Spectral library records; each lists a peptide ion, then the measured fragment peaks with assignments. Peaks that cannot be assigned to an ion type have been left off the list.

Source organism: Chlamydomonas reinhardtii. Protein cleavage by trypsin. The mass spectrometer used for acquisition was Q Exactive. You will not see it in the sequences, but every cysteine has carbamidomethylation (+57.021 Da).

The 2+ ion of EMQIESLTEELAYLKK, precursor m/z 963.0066
```
243.08; 11 (b2-H2O)
330.17; 3 (int IES)
371.14; 16 (b3-H2O)
388.29; 9 (y3)
389.15; 36 (b3)
485.21; 5 (b4-NH3)
502.23; 9 (b4)
551.35; 8 (y4)
613.27; 8 (b5-H2O)
622.39; 14 (y5)
718.31; 14 (b6)
823.95; 9 (y14-H2O^2)
864.53; 4 (y7)
915.41; 6 (b8-NH3)
993.57; 4 (y8)
1094.60; 8 (y9)
1207.69; 5 (y10)
1294.73; 10 (y11)
1374.63; 3 (b12)
1536.87; 7 (y13)
1924.99; 100 (prec)
```
Est. probability: 0.99